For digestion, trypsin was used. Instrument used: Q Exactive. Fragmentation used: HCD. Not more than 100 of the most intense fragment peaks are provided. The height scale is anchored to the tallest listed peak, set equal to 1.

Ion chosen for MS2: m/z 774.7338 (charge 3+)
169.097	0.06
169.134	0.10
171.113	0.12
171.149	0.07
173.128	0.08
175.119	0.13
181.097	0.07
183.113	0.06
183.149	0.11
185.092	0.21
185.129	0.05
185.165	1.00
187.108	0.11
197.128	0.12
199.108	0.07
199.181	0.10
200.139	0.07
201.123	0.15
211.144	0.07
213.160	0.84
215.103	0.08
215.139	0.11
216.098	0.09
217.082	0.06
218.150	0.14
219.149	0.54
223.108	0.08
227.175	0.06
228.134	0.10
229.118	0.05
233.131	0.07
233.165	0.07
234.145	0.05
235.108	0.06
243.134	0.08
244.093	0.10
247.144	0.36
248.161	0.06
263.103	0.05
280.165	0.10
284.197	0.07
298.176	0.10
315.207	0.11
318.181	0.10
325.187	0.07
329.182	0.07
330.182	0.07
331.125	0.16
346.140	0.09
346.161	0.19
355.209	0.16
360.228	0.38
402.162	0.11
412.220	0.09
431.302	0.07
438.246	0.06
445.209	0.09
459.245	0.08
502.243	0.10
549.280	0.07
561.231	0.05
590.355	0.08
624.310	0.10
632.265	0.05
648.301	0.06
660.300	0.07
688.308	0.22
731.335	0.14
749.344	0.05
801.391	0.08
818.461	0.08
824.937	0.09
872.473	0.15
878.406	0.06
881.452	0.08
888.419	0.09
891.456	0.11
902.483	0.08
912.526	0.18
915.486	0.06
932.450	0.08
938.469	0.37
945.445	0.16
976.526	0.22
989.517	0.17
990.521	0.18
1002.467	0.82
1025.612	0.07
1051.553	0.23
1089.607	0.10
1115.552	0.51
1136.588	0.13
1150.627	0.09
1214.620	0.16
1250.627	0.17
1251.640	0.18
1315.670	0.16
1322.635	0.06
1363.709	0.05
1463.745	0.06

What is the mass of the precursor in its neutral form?
Using (m/z − 1.00728) × 3, the mass is 2321.180 Da.

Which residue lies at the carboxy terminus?
Lysine [K].

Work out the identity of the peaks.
{"218.150": "y2 +AK", "355.209": "y3 +H", "502.243": "y4 +M(ox)", "688.308": "y6 +GE", "801.391": "y7 +L", "888.419": "y8 +S", "945.445": "y9 +G", "1002.467": "y10 +G", "1115.552": "y11 +I", "1214.620": "y12 +V", "1315.670": "y13 +T", "932.450": "y18²⁺", "213.160": "b2 +LV", "360.228": "b3 +F", "200.139": "y2-H2O", "201.123": "y2-NH3", "438.246": "y4-CH4SO", "624.310": "y6-CH4SO", "881.452": "y9-CH4SO", "938.469": "y10-CH4SO", "1051.553": "y11-CH4SO", "549.280": "y11-H2O²⁺", "1150.627": "y12-CH4SO", "989.517": "b9-H2O", "185.165": "a2", "228.134": "internal IGG", "402.162": "internal SAQD", "990.521": "b9-H2O 13C"}

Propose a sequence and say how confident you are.
LVFVSAQDFTVIGGSLGEM(ox)HAK
Confidence: 0.99
Competing matches: none

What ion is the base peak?
The signal at m/z 185.165 corresponds to a2, namely the first 2 residues (LV), charge 1+, minus CO.

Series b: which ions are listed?
b2 and b3.

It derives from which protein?
Propionyl-CoA carboxylase beta chain (pccB, L7VJ44, Thermoclostridium stercorarium), residues 87 to 108.

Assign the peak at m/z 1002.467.
The peak at m/z 1002.467 is assigned to y10, which represents the last 10 residues (GGSLGEMHAK), charge 1+.